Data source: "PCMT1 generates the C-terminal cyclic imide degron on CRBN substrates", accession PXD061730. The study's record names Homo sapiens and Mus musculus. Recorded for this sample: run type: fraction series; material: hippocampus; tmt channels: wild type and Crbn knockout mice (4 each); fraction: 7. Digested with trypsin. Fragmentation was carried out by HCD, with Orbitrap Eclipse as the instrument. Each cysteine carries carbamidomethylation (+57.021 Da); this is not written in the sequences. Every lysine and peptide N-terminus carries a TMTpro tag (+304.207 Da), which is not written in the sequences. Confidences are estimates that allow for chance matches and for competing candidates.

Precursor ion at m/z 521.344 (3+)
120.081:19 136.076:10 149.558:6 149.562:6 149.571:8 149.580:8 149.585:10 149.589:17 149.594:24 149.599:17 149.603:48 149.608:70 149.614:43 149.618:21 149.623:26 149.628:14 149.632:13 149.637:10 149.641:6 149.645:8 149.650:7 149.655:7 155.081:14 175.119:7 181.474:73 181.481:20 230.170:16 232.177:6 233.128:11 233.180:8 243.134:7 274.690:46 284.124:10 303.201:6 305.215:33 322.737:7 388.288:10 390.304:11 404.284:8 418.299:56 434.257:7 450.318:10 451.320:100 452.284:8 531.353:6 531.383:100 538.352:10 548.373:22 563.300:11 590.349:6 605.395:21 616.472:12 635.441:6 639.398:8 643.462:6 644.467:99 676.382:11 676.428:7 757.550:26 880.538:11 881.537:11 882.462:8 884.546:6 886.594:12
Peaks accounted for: y1 at 451.32; y2 at 548.37; y2++ at 274.69; y3 at 605.40; y3++ at 303.20; y4 at 676.43; b1 at 418.30; b2 at 531.38; b3 at 644.47; b4 at 757.55; b5 at 886.59; a1 at 390.30; a3 at 616.47; internal-GP at 155.08; internal-LE at 243.13; tag ion at 305.22
Interpretation: ILLLEAGPK
Confidence: 99%
Lower-ranked matches: none found
Modifications: only the fixed ones
Elemental formula: C61[13C]14H130N12[15N]4O18
Matched intensity: 45%
Cleavages seen: 8 of 8
Observed mass: 1561.010 Da